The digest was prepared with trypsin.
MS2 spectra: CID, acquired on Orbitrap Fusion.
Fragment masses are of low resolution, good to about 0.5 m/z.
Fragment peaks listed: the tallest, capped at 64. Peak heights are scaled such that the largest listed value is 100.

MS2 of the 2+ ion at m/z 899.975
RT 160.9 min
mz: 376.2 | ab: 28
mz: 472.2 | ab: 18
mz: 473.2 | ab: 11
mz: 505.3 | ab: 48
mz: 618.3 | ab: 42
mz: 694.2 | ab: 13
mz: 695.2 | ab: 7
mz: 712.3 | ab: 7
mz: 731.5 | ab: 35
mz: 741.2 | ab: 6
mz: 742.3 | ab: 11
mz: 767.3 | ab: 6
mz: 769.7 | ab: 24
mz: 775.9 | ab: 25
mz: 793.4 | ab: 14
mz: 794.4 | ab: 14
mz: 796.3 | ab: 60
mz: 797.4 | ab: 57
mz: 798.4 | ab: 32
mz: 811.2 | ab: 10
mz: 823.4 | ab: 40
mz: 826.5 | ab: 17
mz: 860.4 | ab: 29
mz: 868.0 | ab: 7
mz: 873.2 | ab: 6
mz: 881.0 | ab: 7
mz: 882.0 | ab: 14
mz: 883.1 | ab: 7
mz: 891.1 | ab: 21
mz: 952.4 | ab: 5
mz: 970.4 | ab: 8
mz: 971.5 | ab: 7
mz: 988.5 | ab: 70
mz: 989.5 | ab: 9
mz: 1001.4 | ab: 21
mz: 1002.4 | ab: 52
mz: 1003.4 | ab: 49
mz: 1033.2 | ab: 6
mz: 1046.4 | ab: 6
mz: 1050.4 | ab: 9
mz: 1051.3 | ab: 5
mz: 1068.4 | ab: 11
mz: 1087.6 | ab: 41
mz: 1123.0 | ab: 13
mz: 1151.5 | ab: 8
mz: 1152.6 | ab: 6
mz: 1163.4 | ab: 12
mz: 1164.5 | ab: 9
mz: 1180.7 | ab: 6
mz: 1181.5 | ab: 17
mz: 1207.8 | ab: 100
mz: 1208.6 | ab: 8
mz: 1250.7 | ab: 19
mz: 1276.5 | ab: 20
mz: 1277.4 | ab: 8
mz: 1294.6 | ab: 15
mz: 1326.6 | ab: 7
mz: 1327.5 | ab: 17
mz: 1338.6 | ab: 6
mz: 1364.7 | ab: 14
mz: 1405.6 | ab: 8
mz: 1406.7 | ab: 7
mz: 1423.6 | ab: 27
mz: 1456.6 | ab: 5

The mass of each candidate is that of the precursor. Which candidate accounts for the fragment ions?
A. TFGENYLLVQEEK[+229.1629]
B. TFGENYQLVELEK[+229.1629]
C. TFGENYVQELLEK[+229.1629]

Answer: C

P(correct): 0.99
Explained peaks: 376.2 [y1], 505.3 [y2], 618.3 [y3], 694.2 [b6-H2O], 712.3 [b6], 731.5 [y4], 775.9 [y11 2+], 793.4 [b7-H2O], 811.2 [b7], 860.4 [y5], 891.1 [parent-H2O 2+], 988.5 [y6], 989.5 [y6 isotope], 1050.4 [b9-H2O], 1068.4 [b9], 1087.6 [y7], 1163.4 [b10-H2O], 1181.5 [b10], 1250.7 [y8], 1276.5 [b11-H2O], 1294.6 [b11], 1364.7 [y9], 1405.6 [b12-H2O], 1423.6 [b12]